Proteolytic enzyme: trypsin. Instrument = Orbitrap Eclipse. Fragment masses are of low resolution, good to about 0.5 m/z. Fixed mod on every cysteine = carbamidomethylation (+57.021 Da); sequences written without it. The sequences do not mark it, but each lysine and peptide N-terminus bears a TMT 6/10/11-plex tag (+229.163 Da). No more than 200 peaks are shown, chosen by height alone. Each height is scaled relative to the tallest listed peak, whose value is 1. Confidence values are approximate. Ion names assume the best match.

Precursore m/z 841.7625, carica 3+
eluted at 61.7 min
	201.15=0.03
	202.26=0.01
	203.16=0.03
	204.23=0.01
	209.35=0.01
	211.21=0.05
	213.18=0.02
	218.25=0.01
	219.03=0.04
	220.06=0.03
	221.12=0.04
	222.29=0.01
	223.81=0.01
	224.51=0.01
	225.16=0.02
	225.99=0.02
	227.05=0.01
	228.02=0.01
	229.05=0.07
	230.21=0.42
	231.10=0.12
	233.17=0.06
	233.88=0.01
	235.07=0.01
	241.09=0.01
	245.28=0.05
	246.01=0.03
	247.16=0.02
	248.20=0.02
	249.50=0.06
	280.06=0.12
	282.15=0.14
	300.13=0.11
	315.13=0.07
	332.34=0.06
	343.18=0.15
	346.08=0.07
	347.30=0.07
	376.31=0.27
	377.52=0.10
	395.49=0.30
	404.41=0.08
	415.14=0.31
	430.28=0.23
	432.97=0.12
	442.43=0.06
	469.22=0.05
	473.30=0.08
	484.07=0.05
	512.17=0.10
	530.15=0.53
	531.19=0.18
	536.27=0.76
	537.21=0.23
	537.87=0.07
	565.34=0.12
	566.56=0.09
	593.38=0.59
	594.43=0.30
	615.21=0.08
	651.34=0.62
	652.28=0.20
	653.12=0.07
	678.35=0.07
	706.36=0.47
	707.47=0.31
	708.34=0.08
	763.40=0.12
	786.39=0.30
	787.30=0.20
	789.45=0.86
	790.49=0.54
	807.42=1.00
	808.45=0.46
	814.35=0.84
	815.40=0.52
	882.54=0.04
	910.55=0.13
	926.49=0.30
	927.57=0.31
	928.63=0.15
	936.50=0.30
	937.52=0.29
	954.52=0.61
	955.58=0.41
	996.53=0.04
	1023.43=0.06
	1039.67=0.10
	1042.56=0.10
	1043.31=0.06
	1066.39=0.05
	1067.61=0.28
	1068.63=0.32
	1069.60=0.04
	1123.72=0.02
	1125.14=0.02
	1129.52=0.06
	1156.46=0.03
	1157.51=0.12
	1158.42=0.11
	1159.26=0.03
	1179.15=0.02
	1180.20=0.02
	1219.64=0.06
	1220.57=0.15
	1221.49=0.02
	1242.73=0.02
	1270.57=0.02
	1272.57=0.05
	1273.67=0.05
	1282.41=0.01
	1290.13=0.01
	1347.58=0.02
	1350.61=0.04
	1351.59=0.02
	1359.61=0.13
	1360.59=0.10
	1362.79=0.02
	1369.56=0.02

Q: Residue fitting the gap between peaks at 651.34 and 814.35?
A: It works out to 163.01, which fits tyrosine (Y) (residue mass 163.06).

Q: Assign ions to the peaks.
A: {"376.31": "y1 +K", "536.27": "y2 +C", "651.34": "y3 +D", "814.35": "y4 +Y", "927.57": "y5 +I", "1042.56": "y6 +D", "1157.51": "y7 +D", "1272.57": "y8 +D", "1359.61": "y9 +S", "343.18": "b1 +L", "430.28": "b2 +S", "593.38": "b3 +Y", "706.36": "b4 +L", "807.42": "b5 +T", "404.41": "b5²⁺", "954.52": "b6 +F", "1067.61": "b7 +I", "789.45": "b5-H2O", "936.50": "b6-H2O", "565.34": "a3", "926.49": "a6", "537.21": "y2 isotope", "594.43": "b3 isotope", "652.28": "y3 isotope", "790.49": "b5-H2O isotope", "808.45": "b5 isotope", "815.40": "y4 isotope", "928.63": "y5 isotope", "955.58": "b6 isotope", "1158.42": "y7 isotope", "1360.59": "y9 isotope"}

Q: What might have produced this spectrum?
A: {"LSYLTFIPSDDDIYDCK": "99%"}

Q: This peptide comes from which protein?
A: H-2 class II histocompatibility antigen, A-B alpha chain (H2-Aa, P14434), residues 175 to 191 (not unique: other genes encoding it, 1).

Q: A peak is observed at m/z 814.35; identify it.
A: mz=814.35; ion=y4; description=the last 4 residues (YDCK), charge 1+

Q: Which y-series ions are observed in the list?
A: y1, y2, y3, y4, y5, y6, y7, y8 and y9.

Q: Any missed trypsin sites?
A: No, none.